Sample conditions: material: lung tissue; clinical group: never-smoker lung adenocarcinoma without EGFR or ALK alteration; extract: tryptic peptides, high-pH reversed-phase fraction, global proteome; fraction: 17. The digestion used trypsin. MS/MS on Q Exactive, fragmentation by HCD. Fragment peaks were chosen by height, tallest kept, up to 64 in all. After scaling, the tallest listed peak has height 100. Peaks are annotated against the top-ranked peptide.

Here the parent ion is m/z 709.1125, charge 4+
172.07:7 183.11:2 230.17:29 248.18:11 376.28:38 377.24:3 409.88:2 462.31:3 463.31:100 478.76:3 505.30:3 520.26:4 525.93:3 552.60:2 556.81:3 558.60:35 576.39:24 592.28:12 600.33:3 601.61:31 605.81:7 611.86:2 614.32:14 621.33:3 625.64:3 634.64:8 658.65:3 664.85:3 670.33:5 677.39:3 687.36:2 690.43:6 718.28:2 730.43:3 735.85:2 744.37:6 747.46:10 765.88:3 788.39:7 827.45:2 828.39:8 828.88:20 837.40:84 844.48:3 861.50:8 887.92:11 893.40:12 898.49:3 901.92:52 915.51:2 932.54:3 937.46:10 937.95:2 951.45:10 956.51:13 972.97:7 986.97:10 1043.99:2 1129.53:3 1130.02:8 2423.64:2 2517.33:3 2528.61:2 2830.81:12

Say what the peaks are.
376.28 -> y1+, 463.31 -> y2+, 576.39 -> y3+, 690.43 -> y4+, 747.46 -> y5+, 861.50 -> y6+, 932.54 -> y7+, 956.51 -> b6+, 478.76 -> b6++, 556.81 -> b7++, 614.32 -> b8++, 409.88 -> b8+++, 744.37 -> b10++, 520.26 -> b11+++, 837.40 -> b12++, 558.60 -> b12+++, 901.92 -> b13++, 601.61 -> b13+++, 951.45 -> b14++, 634.64 -> b14+++, 986.97 -> b15++, 1043.99 -> b16++, 1129.53 -> b18++, 730.43 -> y5-NH3+, 844.48 -> y6-NH3+, 915.51 -> y7-NH3+, 664.85 -> y11-H2O++, 605.81 -> b8-NH3++, 670.33 -> b9-NH3++, 735.85 -> b10-NH3++, 828.39 -> b12-H2O++, 828.88 -> b12-NH3++, 893.40 -> b13-NH3++, 172.07 -> int(NG), 230.17 -> tag ion

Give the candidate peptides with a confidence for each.
* [TMT6plex]-RQAQQDRDEMADEVANGNLSK[TMT6plex] (prob. 0.99)

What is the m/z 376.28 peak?
For m/z 376.28, the assignment is y1+: the last residue (K), charge 1+.

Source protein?
Myosin-14 (MYH14, Q7Z406), residues 1721 to 1741.

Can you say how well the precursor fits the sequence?
The calculated m/z is 709.1120, so the error is +0.7 ppm.